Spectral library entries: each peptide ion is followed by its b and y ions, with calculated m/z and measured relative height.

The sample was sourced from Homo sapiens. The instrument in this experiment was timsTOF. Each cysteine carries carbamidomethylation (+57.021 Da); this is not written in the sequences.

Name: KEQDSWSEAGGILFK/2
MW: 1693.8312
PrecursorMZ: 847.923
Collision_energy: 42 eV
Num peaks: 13
294.18 78 y2
407.27 79 y3
501.23 98 b4
577.37 71 y5
588.26 19 b5
634.39 72 y6
705.43 81 y7
774.34 100 b6
834.47 47 y8
921.50 62 y9
1175.50 12 b11
1288.58 96 b12
1309.64 21 y12

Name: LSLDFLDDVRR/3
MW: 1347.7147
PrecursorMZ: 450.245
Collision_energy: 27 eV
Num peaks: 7
430.29 26 y3
460.75 100 y7²⁺
518.26 15 y8²⁺
574.81 72 y9²⁺
576.30 36 b5
618.32 39 y10²⁺
920.49 34 y7

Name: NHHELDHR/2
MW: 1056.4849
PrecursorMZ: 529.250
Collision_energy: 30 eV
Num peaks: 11
252.11 64 b2
312.18 49 y2
389.17 27 b3
427.20 19 y3
518.21 18 b4
540.29 47 y4
631.29 37 b5
669.33 41 y5
746.32 100 b6
806.39 97 y6
883.38 42 b7

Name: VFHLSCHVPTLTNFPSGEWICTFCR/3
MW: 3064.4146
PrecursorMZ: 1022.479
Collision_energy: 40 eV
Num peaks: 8
482.22 81 y3
706.81 95 y11²⁺
827.41 53 b14²⁺
856.38 40 y6
947.97 88 b17²⁺
980.48 52 b8
994.95 89 y16²⁺
1105.53 100 b19²⁺

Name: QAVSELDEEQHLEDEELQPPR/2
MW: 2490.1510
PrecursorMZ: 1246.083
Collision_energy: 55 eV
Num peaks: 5
369.22 100 y3
739.41 26 y6
743.36 37 b7
1112.52 33 y9
1129.50 63 b10